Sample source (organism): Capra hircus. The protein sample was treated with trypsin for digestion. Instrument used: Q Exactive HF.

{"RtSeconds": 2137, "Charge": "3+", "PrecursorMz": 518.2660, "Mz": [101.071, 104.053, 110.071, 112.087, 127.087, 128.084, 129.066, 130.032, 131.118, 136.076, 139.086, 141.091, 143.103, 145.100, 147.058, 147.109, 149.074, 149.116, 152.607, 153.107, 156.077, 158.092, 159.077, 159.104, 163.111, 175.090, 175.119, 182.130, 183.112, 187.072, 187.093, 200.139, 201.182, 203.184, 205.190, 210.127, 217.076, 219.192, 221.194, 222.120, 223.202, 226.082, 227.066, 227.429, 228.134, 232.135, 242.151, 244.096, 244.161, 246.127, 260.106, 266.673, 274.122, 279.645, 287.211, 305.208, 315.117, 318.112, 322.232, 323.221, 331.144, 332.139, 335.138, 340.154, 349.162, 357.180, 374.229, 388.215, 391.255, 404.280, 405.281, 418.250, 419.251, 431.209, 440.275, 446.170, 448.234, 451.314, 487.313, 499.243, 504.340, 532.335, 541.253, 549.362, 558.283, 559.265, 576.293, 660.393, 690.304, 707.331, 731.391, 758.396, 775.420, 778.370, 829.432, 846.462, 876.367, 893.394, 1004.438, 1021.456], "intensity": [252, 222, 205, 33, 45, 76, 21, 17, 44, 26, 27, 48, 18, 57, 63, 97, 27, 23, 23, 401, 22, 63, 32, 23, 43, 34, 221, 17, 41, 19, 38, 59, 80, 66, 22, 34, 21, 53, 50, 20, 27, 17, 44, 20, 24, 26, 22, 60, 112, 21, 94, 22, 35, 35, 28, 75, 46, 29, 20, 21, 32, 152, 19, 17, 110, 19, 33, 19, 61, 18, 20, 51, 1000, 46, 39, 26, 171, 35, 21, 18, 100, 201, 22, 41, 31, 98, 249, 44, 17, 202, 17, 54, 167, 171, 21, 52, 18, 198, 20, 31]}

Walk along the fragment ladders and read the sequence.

Precursor m/z = 518.2660, charge = 3+, neutral mass = 1551.776 Da.

Start at 19.018 (water plus a proton) and follow the y series from the C-terminus:
y1 175.119: +156.101 = R
y? 349.162: +174.043 = an unassigned stretch
y? 448.234: +99.072 = V
y? 576.293: +128.059 = Q
y? 707.331: +131.038 = M
y? 778.370: +71.039 = A
y? 893.394: +115.024 = D
y? 1021.456: +128.062 = Q
From the last y ion to the intact peptide (MH+): 531.33 = possibly A + R, or L/I + N, or Q + V, after taking off the terminal +304.21 (order not shown)

The b ladder begins at 1.007 (a proton) and is read from the N-terminus:
b1 419.251: +418.244 = N with the terminal +304.21
b2 532.335: +113.084 = L/I
b3 660.393: +128.058 = Q
b4 775.420: +115.027 = D
b5 846.462: +71.042 = A

These singly charged ions give only part of the sequence: (+304.21)-NLQDAMQV<gap 174.043>R. L = Leu or Ile.

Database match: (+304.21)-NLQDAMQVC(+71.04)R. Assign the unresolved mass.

174.043 = C(+71.04) (calculated 174.046)
Total: 1551.780 Da calculated, 1551.776 Da from the precursor.

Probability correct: 90%
Identified fragments: 101.071 [Imm-Q]; 104.053 [Imm-M]; 112.087 [Imm-R-NH3]; 158.092 [y1-NH3]; 159.077 [int(DA-CO)]; 175.090 [y2^2]; 175.119 [y1]; 187.072 [int(DA)]; 200.139 [int(QV-CO)]; 228.134 [int(QV)]; 242.151 [int(LQ)]; 246.127 [int(VC(+71.04)-CO)]; 260.106 [int(MQ)]; 274.122 [int(VC(+71.04))]; 318.112 [int(DAM)]; 331.144 [int(AMQ)]; 332.139 [y2-NH3]; 349.162 [y2]; 391.255 [a1]; 419.251 [b1]; 431.209 [y3-NH3]; 446.170 [int(QDAM)]; 448.234 [y3]; 504.340 [a2]; 532.335 [b2]; 558.283 [y4-H2O]; 559.265 [y4-NH3]; 576.293 [y4]; 660.393 [b3]; 690.304 [y5-NH3]; 707.331 [y5]; 758.396 [b4-NH3]; 775.420 [b4]; 778.370 [y6]; 829.432 [b5-NH3]; 846.462 [b5]; 876.367 [y7-NH3]; 893.394 [y7]; 1004.438 [y8-NH3]; 1021.456 [y8]